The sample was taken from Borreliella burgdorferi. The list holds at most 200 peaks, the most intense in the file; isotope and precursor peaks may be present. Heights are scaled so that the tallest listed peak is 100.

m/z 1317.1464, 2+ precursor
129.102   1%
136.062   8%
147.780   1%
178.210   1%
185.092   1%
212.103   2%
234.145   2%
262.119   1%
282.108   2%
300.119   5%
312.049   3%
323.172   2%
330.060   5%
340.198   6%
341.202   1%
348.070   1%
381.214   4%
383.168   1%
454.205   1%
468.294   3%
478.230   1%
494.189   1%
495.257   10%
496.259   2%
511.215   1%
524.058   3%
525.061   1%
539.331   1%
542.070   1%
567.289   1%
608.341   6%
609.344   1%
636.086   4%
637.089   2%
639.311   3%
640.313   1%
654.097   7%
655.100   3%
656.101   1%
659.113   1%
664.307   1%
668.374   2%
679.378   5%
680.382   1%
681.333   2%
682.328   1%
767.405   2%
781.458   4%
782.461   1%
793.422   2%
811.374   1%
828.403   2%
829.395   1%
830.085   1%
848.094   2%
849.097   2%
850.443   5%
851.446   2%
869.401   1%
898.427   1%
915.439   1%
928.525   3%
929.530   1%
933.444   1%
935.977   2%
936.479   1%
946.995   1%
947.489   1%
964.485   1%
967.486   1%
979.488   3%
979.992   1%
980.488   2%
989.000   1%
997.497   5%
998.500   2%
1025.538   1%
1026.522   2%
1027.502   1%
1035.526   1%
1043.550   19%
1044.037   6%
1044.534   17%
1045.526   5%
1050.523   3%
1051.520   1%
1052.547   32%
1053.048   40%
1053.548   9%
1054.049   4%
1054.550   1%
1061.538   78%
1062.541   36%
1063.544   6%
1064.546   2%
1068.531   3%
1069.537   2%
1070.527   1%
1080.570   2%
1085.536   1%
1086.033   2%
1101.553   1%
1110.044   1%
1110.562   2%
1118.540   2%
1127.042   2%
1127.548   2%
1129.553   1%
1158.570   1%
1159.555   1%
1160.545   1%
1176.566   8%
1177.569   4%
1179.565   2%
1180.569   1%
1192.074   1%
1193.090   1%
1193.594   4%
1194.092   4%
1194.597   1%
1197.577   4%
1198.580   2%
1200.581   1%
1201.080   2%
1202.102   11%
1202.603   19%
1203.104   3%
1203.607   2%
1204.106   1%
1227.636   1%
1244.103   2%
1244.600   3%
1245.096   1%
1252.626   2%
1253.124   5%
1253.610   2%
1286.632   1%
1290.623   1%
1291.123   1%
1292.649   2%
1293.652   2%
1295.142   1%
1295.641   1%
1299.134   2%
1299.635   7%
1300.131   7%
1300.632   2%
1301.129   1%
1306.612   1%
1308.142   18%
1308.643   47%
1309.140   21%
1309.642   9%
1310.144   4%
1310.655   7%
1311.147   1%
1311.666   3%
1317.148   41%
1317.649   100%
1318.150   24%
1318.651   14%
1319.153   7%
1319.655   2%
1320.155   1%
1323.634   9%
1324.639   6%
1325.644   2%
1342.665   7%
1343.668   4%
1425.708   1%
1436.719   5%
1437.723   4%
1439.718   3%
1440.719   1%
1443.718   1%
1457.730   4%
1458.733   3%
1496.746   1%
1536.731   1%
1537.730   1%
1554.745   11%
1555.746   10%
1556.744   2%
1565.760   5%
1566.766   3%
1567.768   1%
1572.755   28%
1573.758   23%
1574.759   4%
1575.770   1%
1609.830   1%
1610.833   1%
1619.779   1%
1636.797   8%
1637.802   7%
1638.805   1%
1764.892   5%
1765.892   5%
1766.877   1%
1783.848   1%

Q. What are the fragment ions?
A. 234.145 = y2, 381.214 = y3, 495.257 = y4, 608.341 = y5, 679.378 = y6, 793.422 = y7, 850.443 = y8, 964.485 = y9, 1061.538 = y10, 1176.566 = y11, 1323.634 = y12, 1436.719 = y13, 1565.760 = y14, 1636.797 = y15, 1764.892 = y16, 946.995 = y17^2, 1052.547 = y19^2, 1202.102 = y22^2, 1252.626 = y23^2, 869.401 = b8, 997.497 = b9, 1068.531 = b10, 1197.577 = b11, 1457.730 = b13, 1572.755 = b14, 1783.848 = b16, 1127.042 = b21^2, 1200.581 = b22^2, 1244.103 = b23^2, 129.102 = y1-H2O, 478.230 = y4-NH3, 1306.612 = y12-NH3, 1619.779 = y15-NH3, 1044.037 = y19-NH3^2, 1101.553 = y20-NH3^2, 1193.594 = y22-NH3^2, 979.488 = b9-H2O, 1050.523 = b10-H2O, 1179.565 = b11-H2O, 1292.649 = b12-H2O, 1439.718 = b13-H2O, 1554.745 = b14-H2O, 1118.540 = b21-NH3^2, 1192.074 = b22-NH3^2, 1308.142 = precursor-H2O^2, 1308.643 = precursor-NH3^2, 1317.148 = precursor^2, 185.092 = int PS, 212.103 = int PN, 262.119 = int NF, 282.108 = int PSD-H2O, 300.119 = int PSD, 340.198 = int PNK, 383.168 = int PNGN, 454.205 = int PNGNA, 468.294 = int PNKK, 511.215 = int PSDPN, 539.331 = int PNKKA, 567.289 = int PNGNAL, 639.311 = int PSDPNK, 668.374 = int PNKKAE, 341.202 = int PNK 13C, 496.259 = y4 13C, 609.344 = y5 13C, 640.313 = int PSDPNK 13C, 680.382 = y6 13C, 851.446 = y8 13C, 947.489 = y17^2 13C, 980.488 = b9-H2O 13C, 998.500 = b9 13C, 1051.520 = b10-H2O 13C, 1053.048 = y19^2 13C, 1053.548 = y19^2 13C2, 1054.049 = y19^2 13C3, 1062.541 = y10 13C, 1063.544 = y10 13C2, 1064.546 = y10 13C3, 1069.537 = b10 13C, 1070.527 = b10 13C2, 1127.548 = b21^2 13C, 1177.569 = y11 13C, 1180.569 = b11-H2O 13C, 1194.092 = y22-NH3^2 13C, 1194.597 = y22-NH3^2 13C2, 1198.580 = b11 13C, 1201.080 = b22^2 13C, 1202.603 = y22^2 13C, 1203.104 = y22^2 13C2, 1203.607 = y22^2 13C3, 1244.600 = b23^2 13C, 1245.096 = b23^2 13C2, 1253.124 = y23^2 13C, 1253.610 = y23^2 13C2, 1293.652 = b12-H2O 13C, 1309.140 = precursor-NH3^2 13C, 1309.642 = precursor-NH3^2 13C2, 1310.144 = precursor-NH3^2 13C3, 1317.649 = precursor^2 13C, 1318.150 = precursor^2 13C2, 1318.651 = precursor^2 13C3, 1324.639 = y12 13C, 1325.644 = y12 13C2, 1437.723 = y13 13C, 1440.719 = b13-H2O 13C, 1458.733 = b13 13C, 1555.746 = b14-H2O 13C, 1556.744 = b14-H2O 13C2, 1566.766 = y14 13C, 1567.768 = y14 13C2, 1573.758 = b14 13C, 1574.759 = b14 13C2, 1575.770 = b14 13C3, 1637.802 = y15 13C, 1638.805 = y15 13C2, 1765.892 = y16 13C, 1766.877 = y16 13C2

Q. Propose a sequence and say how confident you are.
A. ETPSDPNKKAEIFN[Deamidated]PNGNALNFSK (0.99)

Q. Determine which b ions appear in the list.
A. b8, b9, b10, b11, b13, b14, b16, b21, b22 and b23.

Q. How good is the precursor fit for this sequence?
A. With a calculated m/z of 1317.1457, the error comes to +0.5 ppm.

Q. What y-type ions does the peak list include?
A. y2, y3, y4, y5, y6, y7, y8, y9, y10, y11, y12, y13, y14, y15, y16, y17, y19, y22 and y23.

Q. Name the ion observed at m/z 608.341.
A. The peak at m/z 608.341 is the ion y5, which here means the last 5 residues (LNFSK), charge 1+.